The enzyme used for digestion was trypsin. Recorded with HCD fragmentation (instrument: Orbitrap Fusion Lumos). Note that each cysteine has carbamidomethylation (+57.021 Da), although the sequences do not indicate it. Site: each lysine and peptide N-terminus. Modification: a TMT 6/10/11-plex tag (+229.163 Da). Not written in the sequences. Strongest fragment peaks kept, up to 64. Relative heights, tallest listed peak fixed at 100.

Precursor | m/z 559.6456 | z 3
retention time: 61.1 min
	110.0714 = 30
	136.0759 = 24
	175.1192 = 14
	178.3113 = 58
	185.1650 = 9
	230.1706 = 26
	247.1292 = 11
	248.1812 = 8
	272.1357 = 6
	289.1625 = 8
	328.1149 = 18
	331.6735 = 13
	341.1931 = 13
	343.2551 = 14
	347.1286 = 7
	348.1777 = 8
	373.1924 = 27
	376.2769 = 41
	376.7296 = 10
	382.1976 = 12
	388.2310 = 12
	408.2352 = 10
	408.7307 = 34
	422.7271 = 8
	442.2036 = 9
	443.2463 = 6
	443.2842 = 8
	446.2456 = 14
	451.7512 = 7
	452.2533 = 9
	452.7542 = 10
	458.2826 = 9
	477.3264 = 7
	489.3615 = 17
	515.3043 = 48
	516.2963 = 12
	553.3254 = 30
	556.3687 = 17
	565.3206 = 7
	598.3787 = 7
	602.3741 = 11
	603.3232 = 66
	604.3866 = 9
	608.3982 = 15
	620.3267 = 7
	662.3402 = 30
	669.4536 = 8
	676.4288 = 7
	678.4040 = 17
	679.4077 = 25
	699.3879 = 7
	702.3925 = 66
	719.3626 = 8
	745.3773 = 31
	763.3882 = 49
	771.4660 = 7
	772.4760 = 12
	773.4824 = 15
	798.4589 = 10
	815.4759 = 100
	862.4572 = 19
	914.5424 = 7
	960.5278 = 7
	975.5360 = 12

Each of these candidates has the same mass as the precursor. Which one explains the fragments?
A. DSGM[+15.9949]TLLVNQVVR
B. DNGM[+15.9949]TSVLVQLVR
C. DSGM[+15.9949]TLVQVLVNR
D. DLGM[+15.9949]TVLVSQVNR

Answer: D

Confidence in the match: 98%
Peak annotations:
175.1192	y_1+
230.1706	cleaved tag
272.1357	y_2-NH3+
289.1625	y_2+
388.2310	y_3+
458.2826	b_2+
515.3043	b_3+
603.3232	y_5+
662.3402	b_4+
699.3879	b_5-CH4SO+
702.3925	y_6+
745.3773	b_5-H2O+
763.3882	b_5+
798.4589	b_6-CH4SO+
815.4759	y_7+
862.4572	b_6+
914.5424	y_8+
975.5360	b_7+
Apparently also in the isolation window: FTSLHSPADIK (3+, m/z 558.66): y_1+ 376.2769, y_2+ 489.3615, b_3+ 565.3206, y_3+ 604.3866, b_4+ 678.4040, y_5+ 772.4760